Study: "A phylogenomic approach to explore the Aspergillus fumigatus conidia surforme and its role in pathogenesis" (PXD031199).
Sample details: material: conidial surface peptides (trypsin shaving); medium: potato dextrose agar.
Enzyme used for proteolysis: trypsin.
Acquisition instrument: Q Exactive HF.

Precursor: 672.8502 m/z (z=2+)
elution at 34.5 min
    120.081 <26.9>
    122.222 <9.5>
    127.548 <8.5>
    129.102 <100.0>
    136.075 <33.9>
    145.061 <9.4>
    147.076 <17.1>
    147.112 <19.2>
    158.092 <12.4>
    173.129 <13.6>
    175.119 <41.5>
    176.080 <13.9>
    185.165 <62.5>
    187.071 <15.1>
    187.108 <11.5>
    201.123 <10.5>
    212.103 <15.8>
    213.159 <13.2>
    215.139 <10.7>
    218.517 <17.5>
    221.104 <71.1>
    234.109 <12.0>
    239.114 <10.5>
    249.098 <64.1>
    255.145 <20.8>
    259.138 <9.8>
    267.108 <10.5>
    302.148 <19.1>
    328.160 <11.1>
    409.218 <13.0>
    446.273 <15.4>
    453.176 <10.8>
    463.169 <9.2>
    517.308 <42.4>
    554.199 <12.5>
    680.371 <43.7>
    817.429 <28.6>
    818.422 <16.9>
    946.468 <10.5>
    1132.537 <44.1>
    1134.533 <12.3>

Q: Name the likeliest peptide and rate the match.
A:
1. IVGEEHYAVATR: firm

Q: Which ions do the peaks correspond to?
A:
136.08 → imm(Y)
158.09 → y1-NH3
175.12 → y1
185.17 → a2
213.16 → b2
259.14 → y2-NH3
409.22 → y7++
446.27 → y4
517.31 → y5
680.37 → y6
817.43 → y7
946.47 → y8
1132.54 → y10

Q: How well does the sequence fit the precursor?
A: Referenced to the computed m/z of 672.8490, the error is +1.8 ppm.